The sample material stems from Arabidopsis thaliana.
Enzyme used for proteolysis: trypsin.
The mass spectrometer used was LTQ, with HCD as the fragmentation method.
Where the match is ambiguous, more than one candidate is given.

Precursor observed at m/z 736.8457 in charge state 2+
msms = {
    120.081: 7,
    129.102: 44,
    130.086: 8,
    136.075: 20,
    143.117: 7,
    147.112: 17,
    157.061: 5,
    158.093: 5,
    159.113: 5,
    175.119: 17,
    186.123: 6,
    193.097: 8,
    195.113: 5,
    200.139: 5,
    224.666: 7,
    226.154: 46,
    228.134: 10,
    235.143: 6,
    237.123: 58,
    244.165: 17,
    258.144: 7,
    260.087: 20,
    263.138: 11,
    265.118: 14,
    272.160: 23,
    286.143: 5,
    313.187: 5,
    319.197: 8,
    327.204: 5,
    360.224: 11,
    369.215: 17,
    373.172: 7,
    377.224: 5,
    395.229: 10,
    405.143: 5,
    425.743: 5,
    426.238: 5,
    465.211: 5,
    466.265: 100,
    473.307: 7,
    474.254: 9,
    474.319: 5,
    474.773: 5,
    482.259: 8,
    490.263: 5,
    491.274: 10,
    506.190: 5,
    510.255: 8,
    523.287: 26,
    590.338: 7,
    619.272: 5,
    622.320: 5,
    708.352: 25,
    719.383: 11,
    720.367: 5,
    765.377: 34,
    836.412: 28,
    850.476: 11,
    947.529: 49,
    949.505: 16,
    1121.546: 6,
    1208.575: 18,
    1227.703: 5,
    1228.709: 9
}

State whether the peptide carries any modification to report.
Reportable modification: yes; carbamidomethylation on D4.

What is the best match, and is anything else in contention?
1. TYSD(+57.02)LAGPEYTAK (confidence 90%)

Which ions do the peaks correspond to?
129.102 -> y1-H2O+, 130.086 -> y1-NH3+, 136.075 -> Imm-Y, 147.112 -> y1+, 200.139 -> y2-H2O+, 237.123 -> a2+, 265.118 -> b2+, 319.197 -> y3+, 373.172 -> SD(+57.02)L internal, 482.259 -> y4+, 506.190 -> b4-H2O+, 619.272 -> b5-H2O+, 708.352 -> y6+, 765.377 -> y7+, 836.412 -> y8+, 949.505 -> y9+, 1121.546 -> y10+, 1208.575 -> y11+

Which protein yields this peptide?
Mitochondrial phosphate carrier protein 3, mitochondrial (MPT3, Q9FMU6), residues 160 to 172.

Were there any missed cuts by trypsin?
Count: 0.

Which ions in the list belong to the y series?
y1, y3, y4, y6, y7, y8, y9, y10 and y11.

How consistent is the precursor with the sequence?
The m/z should be 736.8488 in theory, so the error is -4.2 ppm.